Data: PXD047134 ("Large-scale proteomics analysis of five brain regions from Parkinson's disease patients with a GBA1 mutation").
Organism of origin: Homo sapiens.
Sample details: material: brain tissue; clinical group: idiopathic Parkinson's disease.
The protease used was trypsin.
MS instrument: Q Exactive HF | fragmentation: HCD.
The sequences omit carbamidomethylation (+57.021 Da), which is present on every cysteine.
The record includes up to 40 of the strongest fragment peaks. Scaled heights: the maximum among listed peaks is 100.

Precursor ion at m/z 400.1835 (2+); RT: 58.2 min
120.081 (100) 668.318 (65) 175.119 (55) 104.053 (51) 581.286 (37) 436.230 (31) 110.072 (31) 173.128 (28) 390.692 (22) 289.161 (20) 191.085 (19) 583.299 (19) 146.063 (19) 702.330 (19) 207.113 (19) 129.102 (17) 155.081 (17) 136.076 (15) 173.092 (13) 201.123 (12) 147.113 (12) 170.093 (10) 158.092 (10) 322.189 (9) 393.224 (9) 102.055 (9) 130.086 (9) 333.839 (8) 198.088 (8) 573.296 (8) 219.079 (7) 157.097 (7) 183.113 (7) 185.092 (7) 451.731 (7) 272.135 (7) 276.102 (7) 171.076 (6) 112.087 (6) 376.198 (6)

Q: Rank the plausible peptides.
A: MSGMFAR, 99%

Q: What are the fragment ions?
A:
immonium M 104.05
immonium R-NH3 112.09
immonium F 120.08
y1-NH3+ 158.09
y1+ 175.12
a2+ 191.09
b2+ 219.08
b3+ 276.10
y3-NH3+ 376.20
y3+ 393.22
y5+ 581.29
y6+ 668.32

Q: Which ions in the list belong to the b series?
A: b2 and b3.

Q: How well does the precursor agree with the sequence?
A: By calculation the m/z is 400.1831, which means an error of +1.0 ppm.

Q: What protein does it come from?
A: Vesicular inhibitory amino acid transporter (SLC32A1, Q9H598), residues 24 to 30.

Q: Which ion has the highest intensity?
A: The m/z 120.081 peak is immonium F, meaning the immonium ion of phenylalanine.